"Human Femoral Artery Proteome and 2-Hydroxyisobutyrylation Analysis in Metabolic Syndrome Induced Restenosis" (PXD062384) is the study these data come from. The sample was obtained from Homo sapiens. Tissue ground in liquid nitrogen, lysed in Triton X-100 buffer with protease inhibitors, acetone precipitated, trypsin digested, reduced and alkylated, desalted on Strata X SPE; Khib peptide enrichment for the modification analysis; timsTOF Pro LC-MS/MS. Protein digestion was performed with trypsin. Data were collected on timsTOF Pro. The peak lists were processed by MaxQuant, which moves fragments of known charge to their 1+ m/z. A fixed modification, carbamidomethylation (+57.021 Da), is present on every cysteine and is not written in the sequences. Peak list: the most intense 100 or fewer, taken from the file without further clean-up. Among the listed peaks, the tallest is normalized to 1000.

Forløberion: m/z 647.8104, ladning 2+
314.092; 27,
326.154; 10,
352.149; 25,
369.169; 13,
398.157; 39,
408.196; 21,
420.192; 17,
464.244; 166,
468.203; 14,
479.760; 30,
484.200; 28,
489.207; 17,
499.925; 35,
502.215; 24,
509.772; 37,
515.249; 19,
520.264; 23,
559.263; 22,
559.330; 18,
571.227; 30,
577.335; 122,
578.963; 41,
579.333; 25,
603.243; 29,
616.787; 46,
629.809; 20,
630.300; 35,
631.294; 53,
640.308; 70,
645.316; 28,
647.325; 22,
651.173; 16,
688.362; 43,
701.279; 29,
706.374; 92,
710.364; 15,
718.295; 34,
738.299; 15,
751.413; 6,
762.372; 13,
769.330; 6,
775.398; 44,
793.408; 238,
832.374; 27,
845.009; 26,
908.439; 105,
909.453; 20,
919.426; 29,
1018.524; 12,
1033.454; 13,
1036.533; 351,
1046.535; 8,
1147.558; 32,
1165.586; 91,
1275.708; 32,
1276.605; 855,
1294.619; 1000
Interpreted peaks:
- y4, 464.244
- b4-H2O, 484.200
- b4, 502.215
- y9-H2O++, 509.772
- y5-H2O, 559.330
- y5, 577.335
- y6-H2O, 688.362
- b6-NH3, 701.279
- y6, 706.374
- b6, 718.295
- y7-H2O, 775.398
- y7, 793.408
- y8, 908.439
- y9-H2O, 1018.524
- y9, 1036.533
- y10-H2O, 1147.558
- y10, 1165.586
- prec, 1294.619
Candidate: EEKDSEITSTR
Match confidence: very strong, 99%
Precursor mass error: +1.1 ppm
Intensity explained: 58%
Backbone bonds with an ion: 7 of 10
Protein: Sarcolemmal membrane-associated protein (SLMAP, Q14BN4)
Residues: 564-574
Neutral mass: 1293.606 Da
Residues whose order the peaks leave open: T8-R11